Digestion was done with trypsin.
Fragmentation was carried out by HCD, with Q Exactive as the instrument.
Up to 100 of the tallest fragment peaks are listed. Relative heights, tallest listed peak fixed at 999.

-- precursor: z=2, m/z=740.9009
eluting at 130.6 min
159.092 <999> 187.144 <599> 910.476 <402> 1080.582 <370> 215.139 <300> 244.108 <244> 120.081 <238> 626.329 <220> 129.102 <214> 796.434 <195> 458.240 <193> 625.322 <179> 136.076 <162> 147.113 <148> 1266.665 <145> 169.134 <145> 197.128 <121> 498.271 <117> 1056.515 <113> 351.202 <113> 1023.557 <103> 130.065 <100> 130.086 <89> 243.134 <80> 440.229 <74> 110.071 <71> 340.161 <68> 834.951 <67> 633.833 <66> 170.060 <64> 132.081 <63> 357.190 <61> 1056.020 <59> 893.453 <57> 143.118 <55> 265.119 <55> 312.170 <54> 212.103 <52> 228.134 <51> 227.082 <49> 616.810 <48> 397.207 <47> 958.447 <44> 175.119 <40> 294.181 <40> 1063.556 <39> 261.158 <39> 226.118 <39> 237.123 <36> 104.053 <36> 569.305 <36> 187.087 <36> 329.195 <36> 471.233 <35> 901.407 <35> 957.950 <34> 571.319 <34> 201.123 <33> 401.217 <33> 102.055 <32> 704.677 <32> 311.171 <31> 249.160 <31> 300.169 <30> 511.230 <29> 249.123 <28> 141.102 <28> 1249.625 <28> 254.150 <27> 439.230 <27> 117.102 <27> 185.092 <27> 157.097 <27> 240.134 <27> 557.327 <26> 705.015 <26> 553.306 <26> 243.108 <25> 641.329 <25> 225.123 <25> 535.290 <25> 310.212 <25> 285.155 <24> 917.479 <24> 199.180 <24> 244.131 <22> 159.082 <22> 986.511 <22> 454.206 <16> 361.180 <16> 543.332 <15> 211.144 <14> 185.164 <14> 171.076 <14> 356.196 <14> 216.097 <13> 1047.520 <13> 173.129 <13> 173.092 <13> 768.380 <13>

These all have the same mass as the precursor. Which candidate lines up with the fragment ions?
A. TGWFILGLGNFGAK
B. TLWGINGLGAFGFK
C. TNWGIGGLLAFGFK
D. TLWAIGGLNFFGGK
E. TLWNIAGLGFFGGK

TLWGINGLGAFGFK, candidate B. In terms of matched b and y ions, the counts are 1 for A, 16 for B, 6 for C, 7 for D and 7 for E.

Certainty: near certain, 99%
Marked peaks:
147.113	y1+
294.181	y2+
351.202	y3+
498.271	y4+
569.305	y5+
626.329	y6+
796.434	y8+
910.476	y9+
1023.557	y10+
1080.582	y11+
1266.665	y12+
633.833	y12++
215.139	b2+
401.217	b3+
458.240	b4+
571.319	b5+
129.102	y1-H2O+
130.086	y1-NH3+
893.453	y9-NH3+
1063.556	y11-NH3+
1249.625	y12-NH3+
625.322	y12-NH3++
197.128	b2-H2O+
440.229	b4-H2O+
553.306	b5-H2O+
187.144	a2+
543.332	a5+
228.134	IN internal
244.108	WG internal
285.155	GIN internal
300.169	LW internal
357.190	LWG internal
471.233	WGIN internal
120.081	immonium F
159.092	immonium W